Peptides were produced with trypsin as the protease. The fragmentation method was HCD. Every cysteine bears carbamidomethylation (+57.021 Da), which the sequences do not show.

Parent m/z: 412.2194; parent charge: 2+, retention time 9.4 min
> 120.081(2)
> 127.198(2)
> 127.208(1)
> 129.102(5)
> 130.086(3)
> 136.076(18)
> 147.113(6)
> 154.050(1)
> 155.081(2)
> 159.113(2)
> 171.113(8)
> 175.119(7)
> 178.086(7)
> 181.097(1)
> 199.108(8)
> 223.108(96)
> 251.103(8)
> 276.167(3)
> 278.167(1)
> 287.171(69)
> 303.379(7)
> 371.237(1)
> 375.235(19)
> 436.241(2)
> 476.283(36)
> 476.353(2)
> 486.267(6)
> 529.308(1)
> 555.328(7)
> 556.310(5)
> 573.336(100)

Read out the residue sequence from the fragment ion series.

The precursor at m/z 412.2194, charge 2+, has a neutral mass of 822.424 Da.

y ions, from the C-terminus, starting at water plus a proton (19.018):
y1 175.119: +156.101 = R
y2 276.167: +101.048 = T
y3 375.235: +99.068 = V
y4 476.283: +101.048 = T
y5 573.336: +97.053 = P
Whole peptide (MH+) minus the last y ion: 250.10 = a gap that could be S + Y

Reading, N- to C-terminus: [250.10]PTVTR (unresolved stretches are given as masses).

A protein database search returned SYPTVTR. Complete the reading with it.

250.10: SY, 250.095 by calculation
Whole peptide: calculated 822.424 Da, measured 822.424.

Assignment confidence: near certain, 99%
Peaks accounted for: 136.08 [immonium Y]; 171.11 [internal-PT-28]; 175.12 [y1]; 181.10 [internal-PT-18]; 199.11 [internal-PT]; 223.11 [a2]; 251.10 [b2]; 276.17 [y2]; 278.17 [y5-18^2]; 287.17 [y5^2]; 375.24 [y3]; 476.28 [y4]; 555.33 [y5-18]; 556.31 [y5-17]; 573.34 [y5]